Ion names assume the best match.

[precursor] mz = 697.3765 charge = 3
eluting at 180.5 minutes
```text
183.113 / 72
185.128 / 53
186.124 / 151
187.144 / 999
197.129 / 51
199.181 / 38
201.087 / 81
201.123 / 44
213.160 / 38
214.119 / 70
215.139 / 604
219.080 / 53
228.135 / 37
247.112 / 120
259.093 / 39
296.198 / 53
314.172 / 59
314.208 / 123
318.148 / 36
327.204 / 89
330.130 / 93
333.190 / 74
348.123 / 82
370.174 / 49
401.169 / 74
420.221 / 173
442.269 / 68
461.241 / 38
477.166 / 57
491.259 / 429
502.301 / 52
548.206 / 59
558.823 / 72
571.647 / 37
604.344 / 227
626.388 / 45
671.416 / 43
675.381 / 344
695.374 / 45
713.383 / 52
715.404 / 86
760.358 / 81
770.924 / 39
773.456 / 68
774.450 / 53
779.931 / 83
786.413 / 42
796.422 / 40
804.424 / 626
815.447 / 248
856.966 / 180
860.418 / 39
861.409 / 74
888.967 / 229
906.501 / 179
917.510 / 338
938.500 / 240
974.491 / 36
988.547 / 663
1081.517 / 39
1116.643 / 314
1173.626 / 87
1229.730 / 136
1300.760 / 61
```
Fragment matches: [(333.190, "y3 +TGR"), (420.221, "y4 +S"), (491.259, "y5 +A"), (604.344, "y6 +I"), (675.381, "y7 +A"), (804.424, "y8 +E"), (917.510, "y9 +I"), (988.547, "y10 +A"), (1116.643, "y11 +K"), (558.823, "y11^2"), (1229.730, "y12 +L"), (1300.760, "y13 +A"), (715.404, "y14^2 +E"), (779.931, "y15^2 +E"), (815.447, "y16^2 +A"), (888.967, "y17^2 +M[Oxidation]"), (938.500, "y18^2 +V"), (215.139, "b2 +TL"), (314.208, "b3 +V"), (461.241, "b4 +M[Oxidation]"), (861.409, "b8"), (974.491, "b9 +L"), (1173.626, "b11 +KA"), (786.413, "y8-18"), (770.924, "y15-18^2"), (856.966, "y17-64^2"), (906.501, "y18-64^2"), (197.129, "b2-18"), (296.198, "b3-18"), (187.144, "a2"), (185.128, "int(AL)"), (201.087, "int(AE)"), (213.160, "int(LV)"), (219.080, "int(M[Oxidation]A)"), (247.112, "int(VM[Oxidation])"), (259.093, "int(EE)"), (314.172, "int(EAL)"), (318.148, "int(VM[Oxidation]A)"), (330.130, "int(AEE)"), (348.123, "int(M[Oxidation]AE)"), (401.169, "int(AEEA)"), (442.269, "int(EALK)"), (477.166, "int(M[Oxidation]AEE)")]
Putative peptide: TLVM[Oxidation]AEEALKAIEAIASTGR 0.99
Mods: oxidation on M4
Molecular formula: C89H156N24O31S
Monoisotopic mass: 2089.1089 Da
Precursor mass error: -0.6 ppm
Backbone bonds with an ion: 16 of 19
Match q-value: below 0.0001
Source protein: Small ribosomal subunit protein uS2 (rpsB, Q8KBK6)
Organism: Chlorobaculum tepidum
Observed mass: 2089.108 Da

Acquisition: The sample was obtained from Chlorobaculum tepidum TLS. Proteins were cut into peptides with trypsin. Fragmentation mode: HCD.